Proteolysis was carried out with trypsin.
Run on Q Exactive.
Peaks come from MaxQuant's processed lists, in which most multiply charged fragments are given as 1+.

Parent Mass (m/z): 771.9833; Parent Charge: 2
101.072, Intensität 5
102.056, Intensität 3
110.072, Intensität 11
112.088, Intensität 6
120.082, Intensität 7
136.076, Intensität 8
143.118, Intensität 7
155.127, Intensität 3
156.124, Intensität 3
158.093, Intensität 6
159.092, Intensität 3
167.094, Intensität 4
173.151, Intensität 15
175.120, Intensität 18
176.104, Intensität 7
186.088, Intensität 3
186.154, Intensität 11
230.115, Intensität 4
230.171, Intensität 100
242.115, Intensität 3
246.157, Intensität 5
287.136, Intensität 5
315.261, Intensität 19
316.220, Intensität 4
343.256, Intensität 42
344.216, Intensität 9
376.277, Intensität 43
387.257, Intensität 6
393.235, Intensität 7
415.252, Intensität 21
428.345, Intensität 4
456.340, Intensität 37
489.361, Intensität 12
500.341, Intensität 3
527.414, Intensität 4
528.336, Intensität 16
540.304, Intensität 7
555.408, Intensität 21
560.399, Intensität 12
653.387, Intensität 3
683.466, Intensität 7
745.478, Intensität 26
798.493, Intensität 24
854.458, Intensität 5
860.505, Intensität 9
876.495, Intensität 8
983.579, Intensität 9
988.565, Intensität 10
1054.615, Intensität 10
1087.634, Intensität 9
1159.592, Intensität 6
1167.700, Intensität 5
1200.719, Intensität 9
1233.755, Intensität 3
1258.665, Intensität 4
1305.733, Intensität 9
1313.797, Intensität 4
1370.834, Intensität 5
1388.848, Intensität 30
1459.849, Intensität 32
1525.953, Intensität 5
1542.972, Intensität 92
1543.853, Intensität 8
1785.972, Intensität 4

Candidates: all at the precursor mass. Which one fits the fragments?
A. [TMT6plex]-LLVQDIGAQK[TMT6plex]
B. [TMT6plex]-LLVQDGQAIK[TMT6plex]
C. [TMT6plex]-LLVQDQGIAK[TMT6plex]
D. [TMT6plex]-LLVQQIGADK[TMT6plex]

Best fit: B
Series b and y, matched ions: 12 for A, 16 for B, 14 for C and 10 for D.

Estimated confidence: 99%
Ion assignments:
101.072: imm. Q
230.171: tag ion
315.261: a1
343.256: b1
376.277: y1
428.345: a2
456.340: b2
489.361: y2
527.414: a3
555.408: b3
560.399: y3
683.466: b4
745.478: y5
798.493: b5
860.505: y6
983.579: b7
988.565: y7
1054.615: b8
1087.634: y8
1167.700: b9
1200.719: y9
1542.972: p